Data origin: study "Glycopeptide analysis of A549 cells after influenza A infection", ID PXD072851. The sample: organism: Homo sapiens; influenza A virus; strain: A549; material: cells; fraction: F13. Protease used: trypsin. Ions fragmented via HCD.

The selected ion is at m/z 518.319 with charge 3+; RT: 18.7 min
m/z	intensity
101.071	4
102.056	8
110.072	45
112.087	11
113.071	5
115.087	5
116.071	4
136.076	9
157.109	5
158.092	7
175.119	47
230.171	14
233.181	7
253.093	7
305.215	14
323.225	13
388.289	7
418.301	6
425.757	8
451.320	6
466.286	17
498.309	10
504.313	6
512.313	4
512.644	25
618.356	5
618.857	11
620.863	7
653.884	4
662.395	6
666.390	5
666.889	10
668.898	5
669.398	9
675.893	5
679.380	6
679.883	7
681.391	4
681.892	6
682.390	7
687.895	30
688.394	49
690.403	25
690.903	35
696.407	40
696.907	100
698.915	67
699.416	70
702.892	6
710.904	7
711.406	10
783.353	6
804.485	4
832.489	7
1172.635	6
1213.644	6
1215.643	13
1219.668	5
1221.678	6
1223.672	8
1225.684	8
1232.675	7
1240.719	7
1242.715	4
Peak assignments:
- 175.119: y1
- 425.757: y4^2+
- 418.301: b1
- 832.489: b4
- 157.109: y1-H2O
- 158.092: y1-NH3
- 804.485: a4
- 512.313: p-H2O^3+
- 512.644: p-NH3^3+
- 102.056: imm. E
- 112.087: imm. R-NH3
- 305.215: whole tag
First choice: [TMTpro]-LREENK[TMTpro]R
P(correct): 90%
Mods: a TMTpro tag on the N-terminus and a TMTpro tag on K6; Formula: C54[13C]14H119N17[15N]4O19; Explained intensity: 16%; Bonds covered: 4 of 6; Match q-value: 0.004; Organism: Homo sapiens; Observed mass: 1551.935 Da